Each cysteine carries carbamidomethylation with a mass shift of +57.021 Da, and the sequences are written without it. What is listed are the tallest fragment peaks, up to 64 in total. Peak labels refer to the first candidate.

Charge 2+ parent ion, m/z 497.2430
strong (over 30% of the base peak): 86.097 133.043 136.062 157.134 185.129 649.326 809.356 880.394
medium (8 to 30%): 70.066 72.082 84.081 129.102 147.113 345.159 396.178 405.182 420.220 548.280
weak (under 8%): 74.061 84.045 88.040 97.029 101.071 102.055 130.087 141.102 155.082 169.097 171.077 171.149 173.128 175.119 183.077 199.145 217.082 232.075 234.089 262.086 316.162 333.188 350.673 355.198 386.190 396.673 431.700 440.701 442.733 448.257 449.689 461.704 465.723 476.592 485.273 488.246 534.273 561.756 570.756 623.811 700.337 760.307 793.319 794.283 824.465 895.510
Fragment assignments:
y1 175.12
y3 333.19
y4 420.22
y5 548.28
y6 649.33
y7 809.36
y7++ 405.18
y8 880.39
y8++ 440.70
b2 185.13
b3 345.16
y3-NH3 316.16
y7-H2O++ 396.18
y7-NH3++ 396.67
a2 157.13
int(AC) 232.08
int(CT-CO) 234.09
int(CT) 262.09
imm. T 74.06
imm. Q-NH3 84.05
imm. L/I 86.10
imm. Q 101.07
imm. C(cam) 133.04
Hits:
* IACTQSSAR	high
PTMs: only the fixed ones
Molecular formula: C38H68N14O15S
Intensity explained: 64%
Bond coverage: 7 of 8
Taxon: Homo sapiens
Neutral mass: 992.471 Da
Order not shown by the fragments: S7-A8

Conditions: Sample: Homo sapiens. The technique used to fragment the peptides was HCD.